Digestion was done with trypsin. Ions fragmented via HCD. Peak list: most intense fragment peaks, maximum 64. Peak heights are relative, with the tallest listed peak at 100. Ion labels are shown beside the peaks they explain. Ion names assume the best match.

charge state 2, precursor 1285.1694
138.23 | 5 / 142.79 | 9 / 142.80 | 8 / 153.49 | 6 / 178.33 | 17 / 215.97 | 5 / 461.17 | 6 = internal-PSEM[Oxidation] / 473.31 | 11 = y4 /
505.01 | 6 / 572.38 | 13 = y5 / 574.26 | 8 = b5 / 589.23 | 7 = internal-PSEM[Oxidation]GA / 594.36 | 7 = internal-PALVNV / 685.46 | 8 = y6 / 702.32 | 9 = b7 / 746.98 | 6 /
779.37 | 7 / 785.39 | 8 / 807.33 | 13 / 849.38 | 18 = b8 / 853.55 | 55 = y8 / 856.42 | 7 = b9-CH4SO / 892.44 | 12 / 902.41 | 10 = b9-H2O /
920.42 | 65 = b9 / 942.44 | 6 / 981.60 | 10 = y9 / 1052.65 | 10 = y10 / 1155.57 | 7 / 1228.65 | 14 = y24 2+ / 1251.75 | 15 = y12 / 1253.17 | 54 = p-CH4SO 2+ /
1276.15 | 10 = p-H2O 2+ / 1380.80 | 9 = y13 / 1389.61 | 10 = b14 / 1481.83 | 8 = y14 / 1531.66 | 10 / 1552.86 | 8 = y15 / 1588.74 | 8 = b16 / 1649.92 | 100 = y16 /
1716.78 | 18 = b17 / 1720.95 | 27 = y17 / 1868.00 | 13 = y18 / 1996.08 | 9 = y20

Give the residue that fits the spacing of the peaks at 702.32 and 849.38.
The gap amounts to 147.06; the matching residue is phenylalanine (F) at residue mass 147.07.

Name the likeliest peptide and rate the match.
LPSEM[Oxidation]GAFAPATEAQAQPALVNVLK, probability 0.99

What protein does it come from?
BY PROTMAP: gi|342320542|gb|EGU12482.1| Parotid hormone [Rhodotorula glutinis ATCC 204091] (FGENESH: predicted gene_7.101, A0A0K3CH55, Rhodotorula toruloides), residues 260 to 284.